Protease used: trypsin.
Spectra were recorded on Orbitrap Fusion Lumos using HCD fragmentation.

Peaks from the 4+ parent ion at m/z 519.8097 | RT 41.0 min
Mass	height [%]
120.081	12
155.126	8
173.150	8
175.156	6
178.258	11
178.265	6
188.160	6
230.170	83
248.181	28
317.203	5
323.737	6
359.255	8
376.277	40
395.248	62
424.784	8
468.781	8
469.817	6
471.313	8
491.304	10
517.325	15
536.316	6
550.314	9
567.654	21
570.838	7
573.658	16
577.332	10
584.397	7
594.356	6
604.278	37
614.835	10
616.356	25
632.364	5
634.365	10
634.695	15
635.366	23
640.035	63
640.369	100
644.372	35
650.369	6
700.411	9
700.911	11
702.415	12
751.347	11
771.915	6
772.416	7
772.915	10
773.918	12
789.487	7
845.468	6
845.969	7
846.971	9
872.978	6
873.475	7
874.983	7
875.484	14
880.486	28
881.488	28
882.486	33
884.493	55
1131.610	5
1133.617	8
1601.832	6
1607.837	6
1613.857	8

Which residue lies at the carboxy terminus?
That is lysine (K).

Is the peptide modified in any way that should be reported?
Modified: yes (a TMT 6/10/11-plex tag on the N-terminus, a TMT 6/10/11-plex tag on K2, a TMT 6/10/11-plex tag on K7 and a TMT 6/10/11-plex tag on K9).

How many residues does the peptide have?
The peptide is 9 residues long.

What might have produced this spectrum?
[TMT6plex]-SK[TMT6plex]DFYEK[TMT6plex]DK[TMT6plex] (secure)

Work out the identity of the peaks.
376.277 y1 | 491.304 y2 | 424.784 y3 2+ | 570.838 y5 2+ | 644.372 y6 2+ | 317.203 b1 | 789.487 b3 | 395.248 b3 2+ | 468.781 b4 2+ | 550.314 b5 2+ | 614.835 b6 2+ | 567.654 b8 3+ | 635.366 y6-H2O 2+ | 632.364 int(YEK[TMT6plex]-H2O) | 650.369 int(YEK[TMT6plex]) | 120.081 imm. F | 230.170 whole tag

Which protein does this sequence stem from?
NADH dehydrogenase [ubiquinone] 1 alpha subcomplex assembly factor 2-like (LOC103159203, A0A9J7H8G7), residues 113 to 121 (not unique: other genes encoding it, 1).

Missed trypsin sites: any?
2 in total, after K2 and K7.